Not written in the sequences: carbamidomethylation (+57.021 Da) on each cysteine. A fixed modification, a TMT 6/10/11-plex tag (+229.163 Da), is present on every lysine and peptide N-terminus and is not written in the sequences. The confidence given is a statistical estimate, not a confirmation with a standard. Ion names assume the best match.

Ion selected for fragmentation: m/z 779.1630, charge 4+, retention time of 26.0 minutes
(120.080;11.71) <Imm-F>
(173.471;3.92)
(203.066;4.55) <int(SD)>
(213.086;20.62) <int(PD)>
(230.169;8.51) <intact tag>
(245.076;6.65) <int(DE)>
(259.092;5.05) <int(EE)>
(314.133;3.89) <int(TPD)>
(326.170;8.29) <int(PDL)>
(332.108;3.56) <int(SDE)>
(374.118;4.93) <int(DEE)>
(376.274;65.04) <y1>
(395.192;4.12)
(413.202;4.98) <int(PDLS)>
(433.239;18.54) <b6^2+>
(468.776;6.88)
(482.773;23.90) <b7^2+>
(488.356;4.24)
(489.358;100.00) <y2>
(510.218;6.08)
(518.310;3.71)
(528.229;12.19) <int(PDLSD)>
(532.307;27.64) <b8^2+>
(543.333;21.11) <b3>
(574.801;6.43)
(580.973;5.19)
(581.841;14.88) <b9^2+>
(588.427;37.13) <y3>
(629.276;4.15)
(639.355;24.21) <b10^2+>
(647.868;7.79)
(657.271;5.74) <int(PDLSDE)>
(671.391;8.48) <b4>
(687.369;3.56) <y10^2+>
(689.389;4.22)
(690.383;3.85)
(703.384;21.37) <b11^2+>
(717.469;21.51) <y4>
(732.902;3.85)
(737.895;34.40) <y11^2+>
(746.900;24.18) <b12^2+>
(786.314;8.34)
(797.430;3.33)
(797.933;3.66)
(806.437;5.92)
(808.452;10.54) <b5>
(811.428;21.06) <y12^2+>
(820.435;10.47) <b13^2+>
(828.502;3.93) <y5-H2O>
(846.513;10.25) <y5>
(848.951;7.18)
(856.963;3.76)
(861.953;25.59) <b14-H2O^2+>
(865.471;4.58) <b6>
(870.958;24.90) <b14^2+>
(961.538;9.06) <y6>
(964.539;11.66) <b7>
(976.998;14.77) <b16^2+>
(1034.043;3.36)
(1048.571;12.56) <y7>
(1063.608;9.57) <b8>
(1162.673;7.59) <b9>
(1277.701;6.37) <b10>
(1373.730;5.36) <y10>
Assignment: VVDQHGVVVDQSFTPDLSDEEVIK [99%]
Formula: C132[13C]8H223N31[15N]2O46
Monoisotopic mass: 3112.6334 Da
Bonds covered: 20 of 23
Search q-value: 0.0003
Protein match: 2-oxoisovalerate dehydrogenase subunit alpha (CTHT_0043530, G0S8V2)
Protein positions: 86-109
Precursor neutral mass: 3112.623 Da
Order taken from the database: V1-D3, P15-D16

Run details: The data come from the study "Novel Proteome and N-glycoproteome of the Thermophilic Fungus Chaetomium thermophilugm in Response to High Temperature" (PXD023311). The sample was sourced from Thermochaetoides thermophila. Sample conditions: strain: CGMCC 3.17990; material: mycelium; medium: CCM medium; time: 3 days growth; temperature: 30, 50 and 55 °C mixed in one TMT set; fraction: 6. Digested with trypsin. The measurements used Q Exactive Plus as the mass spectrometer and HCD for fragmentation.